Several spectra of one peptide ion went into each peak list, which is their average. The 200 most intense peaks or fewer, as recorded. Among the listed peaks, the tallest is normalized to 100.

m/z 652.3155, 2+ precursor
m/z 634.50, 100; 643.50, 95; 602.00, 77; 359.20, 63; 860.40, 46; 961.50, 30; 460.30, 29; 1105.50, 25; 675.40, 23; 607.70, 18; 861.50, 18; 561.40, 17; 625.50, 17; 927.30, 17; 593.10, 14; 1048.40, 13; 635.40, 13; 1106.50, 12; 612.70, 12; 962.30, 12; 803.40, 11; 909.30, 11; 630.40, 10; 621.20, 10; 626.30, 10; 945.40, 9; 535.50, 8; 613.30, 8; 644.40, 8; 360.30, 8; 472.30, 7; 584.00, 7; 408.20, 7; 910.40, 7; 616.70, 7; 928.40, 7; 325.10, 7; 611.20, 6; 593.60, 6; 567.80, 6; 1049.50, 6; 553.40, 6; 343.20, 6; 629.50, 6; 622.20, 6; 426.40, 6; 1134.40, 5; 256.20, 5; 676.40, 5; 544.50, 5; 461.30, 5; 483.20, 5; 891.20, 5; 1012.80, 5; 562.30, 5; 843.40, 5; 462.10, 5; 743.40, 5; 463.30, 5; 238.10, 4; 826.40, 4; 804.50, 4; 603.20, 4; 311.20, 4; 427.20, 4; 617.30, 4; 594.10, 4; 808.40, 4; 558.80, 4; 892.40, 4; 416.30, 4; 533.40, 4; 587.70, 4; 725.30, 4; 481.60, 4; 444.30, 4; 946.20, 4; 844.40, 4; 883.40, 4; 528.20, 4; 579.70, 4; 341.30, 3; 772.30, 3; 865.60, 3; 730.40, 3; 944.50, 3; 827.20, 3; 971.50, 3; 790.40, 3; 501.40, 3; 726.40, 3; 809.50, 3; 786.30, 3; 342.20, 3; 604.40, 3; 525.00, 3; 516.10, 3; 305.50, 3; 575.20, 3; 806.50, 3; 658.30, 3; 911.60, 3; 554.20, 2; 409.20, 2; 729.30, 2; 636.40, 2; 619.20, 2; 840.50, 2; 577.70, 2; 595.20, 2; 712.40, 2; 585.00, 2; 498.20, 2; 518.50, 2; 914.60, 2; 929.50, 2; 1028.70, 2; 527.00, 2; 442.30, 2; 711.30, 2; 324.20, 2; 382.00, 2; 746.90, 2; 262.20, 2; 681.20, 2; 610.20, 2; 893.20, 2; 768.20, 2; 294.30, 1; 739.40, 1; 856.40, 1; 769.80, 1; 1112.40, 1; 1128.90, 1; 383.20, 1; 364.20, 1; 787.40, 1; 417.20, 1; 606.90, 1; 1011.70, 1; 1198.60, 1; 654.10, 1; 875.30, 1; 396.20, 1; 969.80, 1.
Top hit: TPGSTGQNTTPSR (firm)
PTMs: none; Calculated mass: 1302.6164 Da; Matched intensity: 49%; Backbone bonds with an ion: 11 of 12; Protein match: Large ribosomal subunit protein uL3m (mrpl9, Q9P6P6); Protein's organism: Schizosaccharomyces pombe; Order taken from the database: S12-R13
Peak identities: 238.10 -> b3-18, 256.20 -> b3, 262.20 -> y2, 325.10 -> b4-18, 343.20 -> b4, 359.20 -> y3, 360.30 -> y3 iso1, 416.30 -> a5, 444.30 -> b5, 460.30 -> y4, 461.30 -> y4 iso1, 483.20 -> b6-18, 561.40 -> y5, 562.30 -> y5 iso1, 602.00 -> y12^2, 643.50 -> prec-18^2, 658.30 -> y6-17, 675.40 -> y6, 676.40 -> y6 iso1, 725.30 -> b8-18, 743.40 -> b8, 803.40 -> y7, 804.50 -> y7 iso1, 826.40 -> b9-18, 843.40 -> y8-17, 860.40 -> y8, 861.50 -> y8 iso1, 945.40 -> b10, 961.50 -> y9, 1048.40 -> y10, 1049.50 -> y10 iso1, 1105.50 -> y11, 1106.50 -> y11 iso1

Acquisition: Sample: Schizosaccharomyces pombe. Precursors were fragmented using CID. Fragment masses are of low resolution, good to about 0.5 m/z.